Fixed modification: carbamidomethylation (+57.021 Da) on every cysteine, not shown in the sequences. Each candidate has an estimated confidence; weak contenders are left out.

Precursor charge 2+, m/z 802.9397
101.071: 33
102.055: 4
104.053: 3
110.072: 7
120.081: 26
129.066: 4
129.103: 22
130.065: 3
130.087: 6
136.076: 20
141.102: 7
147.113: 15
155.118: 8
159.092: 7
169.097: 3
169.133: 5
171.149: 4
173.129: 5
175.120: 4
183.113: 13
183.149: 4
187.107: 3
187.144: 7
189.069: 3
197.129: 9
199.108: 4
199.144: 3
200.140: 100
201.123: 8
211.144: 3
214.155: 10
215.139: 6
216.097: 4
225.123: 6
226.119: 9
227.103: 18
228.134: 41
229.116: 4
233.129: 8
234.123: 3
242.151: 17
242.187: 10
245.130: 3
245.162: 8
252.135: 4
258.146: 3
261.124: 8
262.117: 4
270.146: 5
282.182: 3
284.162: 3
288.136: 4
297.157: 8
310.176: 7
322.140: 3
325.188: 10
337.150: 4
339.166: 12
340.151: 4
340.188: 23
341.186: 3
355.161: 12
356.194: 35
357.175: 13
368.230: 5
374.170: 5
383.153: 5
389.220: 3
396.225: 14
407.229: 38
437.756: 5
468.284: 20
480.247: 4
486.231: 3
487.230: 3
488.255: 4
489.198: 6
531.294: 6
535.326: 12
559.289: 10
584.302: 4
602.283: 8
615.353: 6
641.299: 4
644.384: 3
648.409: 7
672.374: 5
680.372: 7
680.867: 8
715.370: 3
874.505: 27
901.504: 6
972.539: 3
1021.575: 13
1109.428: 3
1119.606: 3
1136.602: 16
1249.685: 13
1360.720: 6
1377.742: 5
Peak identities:
a2: 200.140
b2: 228.134
y3: 407.229
b3: 356.194
Q immonium: 101.071
y7: 874.505
F immonium: 120.081
PEL internal: 340.188
y1-H2O: 129.103
Y immonium: 136.076
PELK internal: 468.284
PE internal: 227.103
IQ internal: 242.151
y9: 1136.602
y1: 147.113
y8: 1021.575
QLD internal: 357.175
y10: 1249.685
y4: 535.326
b3-NH3: 339.166
IQ-CO internal: 214.155
LK internal: 242.187
PY internal: 261.124
PY-CO internal: 233.129
y11-NH3(2+): 680.867
y11-H2O(2+): 680.372
y2: 310.176
y5: 648.409
y1-NH3: 130.087
DFPE internal: 489.198
y11-NH3: 1360.720
y11: 1377.742
FPE internal: 374.170
y7(2+): 437.756
b5: 584.302
E immonium: 102.055
PE-CO internal: 199.108
y3-H2O: 389.220
FP internal: 245.130
Best hit: NIQLDFPELKPYK (99%)
Modified residues: none
Chemical formula: C76H117N17O21
Calculated mass: 1603.8610 Da
Bonds covered: 10 of 12
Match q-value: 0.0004
Protein's organism: Saccharomyces cerevisiae
Precursor neutral mass: 1603.865 Da
Residues whose order the peaks leave open: N1-I2, P7-E8

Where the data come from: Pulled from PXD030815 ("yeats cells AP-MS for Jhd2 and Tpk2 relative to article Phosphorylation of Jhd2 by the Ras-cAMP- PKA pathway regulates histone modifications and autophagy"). The sample originates from Saccharomyces cerevisiae. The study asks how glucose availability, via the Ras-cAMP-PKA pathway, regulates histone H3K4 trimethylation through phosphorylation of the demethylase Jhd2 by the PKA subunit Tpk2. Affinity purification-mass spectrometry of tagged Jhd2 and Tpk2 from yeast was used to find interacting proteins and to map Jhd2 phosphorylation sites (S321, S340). Conditions of this sample: material: affinity-purified protein complexes from cell lysate; medium: YPD rich medium; time: grown to OD600 1.0; extract: anti-FLAG or IgG bead affinity purification, on-bead trypsin digest. Proteolysis was carried out with trypsin. For these measurements the instrument was Q Exactive HF and fragmentation was done by HCD.